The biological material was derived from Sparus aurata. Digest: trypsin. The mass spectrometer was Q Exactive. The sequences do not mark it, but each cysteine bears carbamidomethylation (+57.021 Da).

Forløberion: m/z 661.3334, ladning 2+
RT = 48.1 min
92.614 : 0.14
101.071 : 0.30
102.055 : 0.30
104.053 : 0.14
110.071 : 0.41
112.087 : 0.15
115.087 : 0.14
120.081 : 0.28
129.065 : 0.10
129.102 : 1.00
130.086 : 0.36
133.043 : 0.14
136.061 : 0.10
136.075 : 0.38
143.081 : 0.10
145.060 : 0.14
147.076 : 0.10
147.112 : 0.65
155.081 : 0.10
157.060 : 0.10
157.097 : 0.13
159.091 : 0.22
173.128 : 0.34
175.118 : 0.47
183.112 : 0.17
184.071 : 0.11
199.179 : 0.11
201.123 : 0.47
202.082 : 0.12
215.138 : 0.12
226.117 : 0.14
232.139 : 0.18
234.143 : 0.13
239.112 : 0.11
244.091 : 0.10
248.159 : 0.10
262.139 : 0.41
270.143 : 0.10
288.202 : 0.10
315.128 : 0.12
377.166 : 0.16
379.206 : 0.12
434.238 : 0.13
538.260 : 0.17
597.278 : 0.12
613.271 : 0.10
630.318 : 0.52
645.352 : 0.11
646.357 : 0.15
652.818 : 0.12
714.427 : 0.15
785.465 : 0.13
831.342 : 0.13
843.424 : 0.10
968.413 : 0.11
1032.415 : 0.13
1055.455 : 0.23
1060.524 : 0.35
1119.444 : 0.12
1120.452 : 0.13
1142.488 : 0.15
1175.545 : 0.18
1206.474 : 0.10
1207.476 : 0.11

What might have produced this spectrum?
1. RPLLAYACDDK [99%]

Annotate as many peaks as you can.
112.087 -> immonium R-NH3, 129.102 -> y1-H2O, 130.086 -> y1-NH3, 133.043 -> immonium C(cam), 136.075 -> immonium Y, 147.112 -> y1, 262.139 -> y2, 377.166 -> y3, 652.818 -> prec-NH3 2+, 714.427 -> b6, 785.465 -> b7, 1060.524 -> b9, 1175.545 -> b10
Looks chimeric with: ISSGGSSM[Oxidation]SMFGR (2+, m/z 660.29): 175.118 -> y1, 201.123 -> b2, 232.139 -> y2, 379.206 -> y3, 597.278 -> y5, 831.342 -> y7, 1032.415 -> y10, 1119.444 -> y11